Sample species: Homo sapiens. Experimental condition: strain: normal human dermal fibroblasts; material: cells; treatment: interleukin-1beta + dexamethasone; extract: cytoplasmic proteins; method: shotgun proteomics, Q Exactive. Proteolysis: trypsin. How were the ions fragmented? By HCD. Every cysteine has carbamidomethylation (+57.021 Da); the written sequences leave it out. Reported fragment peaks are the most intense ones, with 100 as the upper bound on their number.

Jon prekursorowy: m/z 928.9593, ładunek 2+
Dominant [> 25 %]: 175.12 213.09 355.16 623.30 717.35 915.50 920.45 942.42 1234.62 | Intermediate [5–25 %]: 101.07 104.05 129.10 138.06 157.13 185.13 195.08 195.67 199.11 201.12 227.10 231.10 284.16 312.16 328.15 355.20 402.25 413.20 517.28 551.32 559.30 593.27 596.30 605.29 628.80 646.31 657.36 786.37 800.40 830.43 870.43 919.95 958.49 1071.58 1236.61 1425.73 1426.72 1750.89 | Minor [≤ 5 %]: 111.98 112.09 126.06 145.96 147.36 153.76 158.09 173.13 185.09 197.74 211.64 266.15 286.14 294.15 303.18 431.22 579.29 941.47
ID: ETVTPEQ[Deamidated]LQIAEDNLR, 0.85; something unlisted, 0.15
PTMs: deamidation on Q7
Chemical formula: C78H129N21O31
Precursor error: -6.6 ppm
Bond coverage: 10 of 15
From protein: Choline transporter-like protein 1 (SLC44A1, Q8WWI5)
Position in protein: 272-287
Neutral mass: 1855.904 Da
Residues whose order the peaks leave open: E1-T2, V3-T4, P5-Q7, N14-L15
Ions assigned:
ion	m/z
Q immonium	101.07
R-NH3 immonium	112.09
y1-NH3	158.09
y1	175.12
b2-H2O	213.09
b2	231.10
b3-H2O	312.16
TPE internal	328.15
y3	402.25
b4-H2O	413.20
b4	431.22
y4	517.28
y5	646.31
y6	717.35
y7	830.43
p-H2O++	919.95
p-NH3++	920.45
y8-NH3	941.47
y8	958.49
y9	1071.58
y12	1426.72